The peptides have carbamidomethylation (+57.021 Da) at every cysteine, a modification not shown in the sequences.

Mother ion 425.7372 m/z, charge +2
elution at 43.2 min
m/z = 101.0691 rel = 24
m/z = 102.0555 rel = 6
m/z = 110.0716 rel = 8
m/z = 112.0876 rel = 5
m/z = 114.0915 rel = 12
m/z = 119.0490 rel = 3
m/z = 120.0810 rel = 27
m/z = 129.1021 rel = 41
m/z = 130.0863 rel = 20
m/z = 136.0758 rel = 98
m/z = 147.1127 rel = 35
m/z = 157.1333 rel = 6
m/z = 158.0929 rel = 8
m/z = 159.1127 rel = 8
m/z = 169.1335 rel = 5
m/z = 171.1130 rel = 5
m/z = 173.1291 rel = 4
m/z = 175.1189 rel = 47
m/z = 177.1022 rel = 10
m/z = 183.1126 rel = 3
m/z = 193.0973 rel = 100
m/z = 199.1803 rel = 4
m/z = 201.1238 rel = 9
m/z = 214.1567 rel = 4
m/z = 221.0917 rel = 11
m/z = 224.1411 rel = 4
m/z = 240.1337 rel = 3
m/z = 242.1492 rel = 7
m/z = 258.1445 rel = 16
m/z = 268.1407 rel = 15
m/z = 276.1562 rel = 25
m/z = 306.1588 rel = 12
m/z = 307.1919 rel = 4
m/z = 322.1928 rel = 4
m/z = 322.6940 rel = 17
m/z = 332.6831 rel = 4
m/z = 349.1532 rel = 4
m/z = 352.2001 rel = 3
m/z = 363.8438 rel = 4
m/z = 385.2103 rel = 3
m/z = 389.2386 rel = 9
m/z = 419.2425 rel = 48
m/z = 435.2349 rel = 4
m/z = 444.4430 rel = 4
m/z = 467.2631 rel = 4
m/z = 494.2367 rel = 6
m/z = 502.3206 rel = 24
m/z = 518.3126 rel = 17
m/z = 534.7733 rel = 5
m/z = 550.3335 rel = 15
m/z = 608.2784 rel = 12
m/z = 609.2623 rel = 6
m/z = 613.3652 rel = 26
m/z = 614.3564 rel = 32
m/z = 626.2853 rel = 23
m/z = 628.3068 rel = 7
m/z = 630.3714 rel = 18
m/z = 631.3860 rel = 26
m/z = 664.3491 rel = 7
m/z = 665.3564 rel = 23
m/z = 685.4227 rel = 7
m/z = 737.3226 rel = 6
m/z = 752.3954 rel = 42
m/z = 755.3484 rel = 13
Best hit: GYQLIEK
Confidence: 98%
PTMs: none | Chemical formula: C39H63N9O12 | Theoretical neutral mass: 849.4596 Da | Backbone bonds with an ion: 5 of 6 | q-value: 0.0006 | Residues whose order the peaks leave open: G1-Y2
Fragment annotation: 193.0973 -> a2 | 136.0758 -> imm. Y | 129.1021 -> y1-H2O | 147.1127 -> y1 | 613.3652 -> y5-NH3 | 276.1562 -> y2 | 502.3206 -> y4 | 130.0863 -> y1-NH3 | 630.3714 -> y5 | 258.1445 -> y2-H2O | 221.0917 -> b2 | 389.2386 -> y3 | 102.0555 -> imm. E | 349.1532 -> b3

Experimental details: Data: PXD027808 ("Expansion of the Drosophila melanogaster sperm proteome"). The sample was taken from Drosophila melanogaster. Enzyme used for proteolysis: trypsin. Source instrument: Q Exactive.